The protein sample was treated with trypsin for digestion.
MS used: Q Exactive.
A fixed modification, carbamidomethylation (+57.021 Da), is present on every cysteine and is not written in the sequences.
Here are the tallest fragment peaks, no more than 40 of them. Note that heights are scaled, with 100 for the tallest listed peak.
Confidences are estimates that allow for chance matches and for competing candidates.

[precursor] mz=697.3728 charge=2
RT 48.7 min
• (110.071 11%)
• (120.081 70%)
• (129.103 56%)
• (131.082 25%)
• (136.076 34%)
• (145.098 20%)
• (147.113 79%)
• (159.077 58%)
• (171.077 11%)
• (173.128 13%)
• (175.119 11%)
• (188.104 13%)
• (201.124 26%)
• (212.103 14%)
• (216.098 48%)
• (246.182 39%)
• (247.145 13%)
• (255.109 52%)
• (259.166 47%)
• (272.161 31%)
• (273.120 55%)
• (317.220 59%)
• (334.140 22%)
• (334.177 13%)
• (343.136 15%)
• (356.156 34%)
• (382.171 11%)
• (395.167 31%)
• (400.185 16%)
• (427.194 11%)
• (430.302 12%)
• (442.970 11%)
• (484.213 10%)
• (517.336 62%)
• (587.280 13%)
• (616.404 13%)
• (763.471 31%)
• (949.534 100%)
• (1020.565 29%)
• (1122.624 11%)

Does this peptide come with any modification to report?
The answer is no.

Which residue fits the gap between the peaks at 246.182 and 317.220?
The peaks are 71.038 apart, matching alanine (A) with residue mass 71.037.

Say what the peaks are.
- y1 +K, 147.113
- y2 +V, 246.182
- y3 +A, 317.220
- y4 +I, 430.302
- y5 +S, 517.336
- y6 +V, 616.404
- y7 +F, 763.471
- y9 +GE, 949.534
- y10 +A, 1020.565
- b2 +TG, 159.077
- b3 +N, 273.120
- y1-H2O, 129.103
- b3-H2O, 255.109
- b4-H2O, 356.156
- b5-H2O, 427.194
- b6-H2O, 484.213
- a2, 131.082
- internal SI-CO, 173.128
- internal NT-CO, 188.104
- internal SI, 201.124
- internal NT, 216.098
- internal FV, 247.145
- internal SIA, 272.161
- internal GEF, 334.140
- internal FVS, 334.177
- immonium F, 120.081

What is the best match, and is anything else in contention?
TGNTAGEFVSIAVK [confident]